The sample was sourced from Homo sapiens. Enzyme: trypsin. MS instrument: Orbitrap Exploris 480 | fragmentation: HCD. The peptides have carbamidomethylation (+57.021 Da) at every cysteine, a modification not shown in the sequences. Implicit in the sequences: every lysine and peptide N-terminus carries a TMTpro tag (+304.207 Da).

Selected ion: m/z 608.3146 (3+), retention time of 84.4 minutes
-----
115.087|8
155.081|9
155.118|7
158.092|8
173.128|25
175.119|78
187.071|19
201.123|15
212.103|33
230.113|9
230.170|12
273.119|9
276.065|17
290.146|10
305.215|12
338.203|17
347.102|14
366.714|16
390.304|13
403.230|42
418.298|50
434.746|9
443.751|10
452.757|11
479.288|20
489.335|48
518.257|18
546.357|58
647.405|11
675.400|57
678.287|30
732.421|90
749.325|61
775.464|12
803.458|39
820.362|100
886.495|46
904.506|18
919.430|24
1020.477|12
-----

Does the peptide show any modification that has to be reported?
None.

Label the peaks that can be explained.
175.119 is y1; 290.146 is y2; 403.230 is y3; 518.257 is y4; 678.287 is y5; 749.325 is y6; 820.362 is y7; 919.430 is y8; 1020.477 is y9; 418.298 is b1; 489.335 is b2; 546.357 is b3; 675.400 is b4; 732.421 is b5; 803.458 is b6; 904.506 is b7; 158.092 is y1-NH3; 273.119 is y2-NH3; 886.495 is b7-H2O; 390.304 is a1; 647.405 is a4; 775.464 is a6; 173.128 is int TV-CO; 187.071 is int GE; 201.123 is int TV; 212.103 is int GAT-H2O; 230.113 is int GAT; 276.065 is int CD; 347.102 is int ACD; 305.215 is cleaved tag

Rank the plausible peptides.
LAGEGATVAACDLDR - 0.99

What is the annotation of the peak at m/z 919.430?
The ion observed at m/z 919.430 is y8. It represents the last 8 residues (VAACDLDR), charge 1+.

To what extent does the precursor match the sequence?
The calculated m/z equals 608.3145; accordingly, the error equals +0.2 ppm.

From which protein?
(3R)-3-hydroxyacyl-CoA dehydrogenase (HSD17B8, Q92506), residues 31 to 45.

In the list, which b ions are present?
b1, b2, b3, b4, b5, b6 and b7.